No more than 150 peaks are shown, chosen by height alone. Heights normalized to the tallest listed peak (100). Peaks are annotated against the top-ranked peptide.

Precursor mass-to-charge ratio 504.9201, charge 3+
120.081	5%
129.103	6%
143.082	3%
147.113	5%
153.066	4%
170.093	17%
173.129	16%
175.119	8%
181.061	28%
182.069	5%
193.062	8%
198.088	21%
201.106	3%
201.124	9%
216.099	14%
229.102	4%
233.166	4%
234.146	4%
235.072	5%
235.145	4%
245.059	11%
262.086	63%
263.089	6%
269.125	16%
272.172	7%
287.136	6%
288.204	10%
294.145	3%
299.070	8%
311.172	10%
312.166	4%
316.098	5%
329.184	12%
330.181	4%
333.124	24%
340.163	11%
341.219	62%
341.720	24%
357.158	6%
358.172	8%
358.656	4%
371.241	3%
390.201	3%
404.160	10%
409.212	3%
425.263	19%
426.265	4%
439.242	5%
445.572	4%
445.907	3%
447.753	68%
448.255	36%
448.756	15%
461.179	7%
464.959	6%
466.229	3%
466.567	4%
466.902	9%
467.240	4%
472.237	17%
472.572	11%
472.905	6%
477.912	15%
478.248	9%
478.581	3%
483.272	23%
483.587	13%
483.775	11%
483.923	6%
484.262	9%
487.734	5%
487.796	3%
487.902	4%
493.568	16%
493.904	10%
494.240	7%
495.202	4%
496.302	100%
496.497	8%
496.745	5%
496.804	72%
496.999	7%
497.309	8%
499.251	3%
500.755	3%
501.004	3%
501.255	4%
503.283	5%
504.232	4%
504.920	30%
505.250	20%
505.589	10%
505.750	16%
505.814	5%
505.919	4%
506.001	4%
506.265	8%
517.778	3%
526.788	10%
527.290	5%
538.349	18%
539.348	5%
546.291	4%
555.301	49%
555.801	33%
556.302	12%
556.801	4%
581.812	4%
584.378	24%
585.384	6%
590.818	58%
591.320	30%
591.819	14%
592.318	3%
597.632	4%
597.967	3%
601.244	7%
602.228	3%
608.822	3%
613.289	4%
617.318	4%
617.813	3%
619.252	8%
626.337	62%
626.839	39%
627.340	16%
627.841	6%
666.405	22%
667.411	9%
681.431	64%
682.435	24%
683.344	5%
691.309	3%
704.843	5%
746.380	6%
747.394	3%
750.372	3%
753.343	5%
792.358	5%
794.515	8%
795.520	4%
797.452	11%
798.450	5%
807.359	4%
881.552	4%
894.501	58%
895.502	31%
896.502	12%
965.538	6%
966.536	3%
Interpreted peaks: 175.119: y1 +R, 288.204: y2 +L, 425.263: y3 +H, 538.349: y4 +L, 666.405: y5 +Q, 797.452: y6 +M, 894.501: y7 +P, 447.753: y7^2+, 965.538: y8 +A, 483.272: y8^2+, 526.788: y9^2+ +S, 555.301: y10^2+ +G, 590.818: y11^2+ +A, 626.337: y12^2+ +A, 466.902: y13^3+ +M[+15.9949], 262.086: b2 +NM[+15.9949], 333.124: b3 +A, 404.160: b4 +A, 461.179: b5 +G, 619.252: b7 +SA, 439.242: y7-17^2+, 517.778: y9-18^2+, 546.291: y10-18^2+, 581.812: y11-18^2+, 198.088: b2-64, 245.059: b2-17, 269.125: b3-64, 316.098: b3-17, 340.163: b4-64, 601.244: b7-18, 602.228: b7-17, 483.587: precursor-64^3+, 504.920: precursor^3+, 143.082: internal AA, 201.106: internal PM-28, 216.099: internal AGS, 229.102: internal PM, 287.136: internal AAGS, 357.158: internal PMQ, 263.089: b2 isotope, 426.265: y3 isotope, 448.255: y7^2+ isotope, 448.756: y7^2+ 2nd isotope, 467.240: y13^3+ isotope, 483.775: y8^2+ isotope, 483.923: precursor-64^3+ isotope, 484.262: precursor-64^3+ 2nd isotope, 505.250: precursor^3+ isotope, 505.589: precursor^3+ 2nd isotope, 505.919: precursor^3+ 3rd isotope, 527.290: y9^2+ isotope, 539.348: y4 isotope, 555.801: y10^2+ isotope, 556.302: y10^2+ 2nd isotope, 556.801: y10^2+ 3rd isotope, 591.320: y11^2+ isotope, 591.819: y11^2+ 2nd isotope, 592.318: y11^2+ 3rd isotope, 626.839: y12^2+ isotope, 627.340: y12^2+ 2nd isotope, 627.841: y12^2+ 3rd isotope, 667.411: y5 isotope, 798.450: y6 isotope, 895.502: y7 isotope, 896.502: y7 2nd isotope, 966.536: y8 isotope
Best match: NM[+15.9949]AAGSAPMQLHLR
Confidence: 99%
Mods: oxidation on M2 | Elemental formula: C62H105N21O19S2 | From protein: Apolipoprotein M (APOM, O95445) | Position in protein: 72-85 | Taxon: Homo sapiens | Observed mass: 1511.738 Da

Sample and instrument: The sample was prepared from Homo sapiens. Fragment ions were generated by HCD.